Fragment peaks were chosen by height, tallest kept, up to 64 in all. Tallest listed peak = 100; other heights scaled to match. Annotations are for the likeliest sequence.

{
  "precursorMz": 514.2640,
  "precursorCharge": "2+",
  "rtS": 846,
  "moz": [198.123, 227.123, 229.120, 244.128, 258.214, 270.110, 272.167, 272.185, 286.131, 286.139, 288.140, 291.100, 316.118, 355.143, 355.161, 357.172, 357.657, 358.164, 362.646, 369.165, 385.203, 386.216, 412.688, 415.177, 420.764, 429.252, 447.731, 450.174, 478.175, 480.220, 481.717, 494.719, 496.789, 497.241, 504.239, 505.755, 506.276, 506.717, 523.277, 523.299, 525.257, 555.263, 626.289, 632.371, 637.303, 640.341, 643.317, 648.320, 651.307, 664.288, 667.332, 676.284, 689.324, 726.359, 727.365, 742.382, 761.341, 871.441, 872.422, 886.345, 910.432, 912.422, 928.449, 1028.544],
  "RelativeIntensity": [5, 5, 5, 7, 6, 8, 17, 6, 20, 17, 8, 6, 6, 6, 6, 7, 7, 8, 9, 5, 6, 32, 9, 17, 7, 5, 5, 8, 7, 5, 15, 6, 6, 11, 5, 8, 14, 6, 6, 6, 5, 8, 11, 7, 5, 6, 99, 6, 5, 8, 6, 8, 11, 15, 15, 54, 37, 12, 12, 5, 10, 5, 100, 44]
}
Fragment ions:
y2 +PR	272.167
y3 +N	386.216
y5 +EQ	643.317
y6 +V	742.382
y7 +E	871.441
y8 +G	928.449
b3 +VGE	286.139
b4 +V	385.203
y4-NH3	497.241
y5-NH3	626.289
y8-H2O	910.432
precursor-NH3^2+	505.755
internal EV	229.120
internal EVE	358.164
Matches:
* VGEVEQNPR (confidence 0.99)
Precursor mass error: +3.9 ppm
Explained intensity: 46%
Cleavages seen: 6 of 8
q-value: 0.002
Organism: Caulobacter vibrioides
Precursor neutral mass: 1026.513 Da
Residues the ladder does not order: E5-Q6, P8-R9

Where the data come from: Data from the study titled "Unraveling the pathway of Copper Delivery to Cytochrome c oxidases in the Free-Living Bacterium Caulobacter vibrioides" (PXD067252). Species: Caulobacter vibrioides NA1000. Sample details: strain: NA1000; material: whole cells. Protein cleavage by trypsin. Data were collected on timsTOF Pro.